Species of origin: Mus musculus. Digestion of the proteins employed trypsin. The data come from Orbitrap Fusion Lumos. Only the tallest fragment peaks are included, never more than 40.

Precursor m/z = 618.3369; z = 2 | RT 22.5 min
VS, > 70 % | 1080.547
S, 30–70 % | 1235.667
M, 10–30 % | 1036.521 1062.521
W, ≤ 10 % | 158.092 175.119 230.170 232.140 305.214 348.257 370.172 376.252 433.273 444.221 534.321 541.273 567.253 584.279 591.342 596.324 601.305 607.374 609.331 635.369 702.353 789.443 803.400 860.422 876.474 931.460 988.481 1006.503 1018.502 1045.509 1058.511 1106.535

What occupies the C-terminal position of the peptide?
It is arginine (R).

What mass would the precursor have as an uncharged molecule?
M = (m/z − 1.00728) × 2 = 1234.659 Da.

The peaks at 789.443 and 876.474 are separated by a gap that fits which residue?
Peak-to-peak difference 87.031; matches serine (S), residue mass 87.032.

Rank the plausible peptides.
(+304.21)-AGTTPGSQGR - 99%

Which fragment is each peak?
| m/z | ion |
|---|---|
| 158.092 | y1-NH3 |
| 175.119 | y1 |
| 232.140 | y2 |
| 305.214 | intact tag |
| 348.257 | a1 |
| 376.252 | b1 |
| 433.273 | b2 |
| 534.321 | b3 |
| 584.279 | y6-NH3 |
| 601.305 | y6 |
| 607.374 | a4 |
| 609.331 | p-H2O 2+ |
| 635.369 | b4 |
| 702.353 | y7 |
| 789.443 | b6 |
| 803.400 | y8 |
| 860.422 | y9 |
| 876.474 | b7 |
| 1235.667 | p |

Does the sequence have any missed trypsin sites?
None present.

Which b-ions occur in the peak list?
b1, b2, b3, b4, b6 and b7.

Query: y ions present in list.
y1, y2, y6, y7, y8 and y9.

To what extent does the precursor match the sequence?
The m/z calculates to 618.3368, so the error is +0.2 ppm.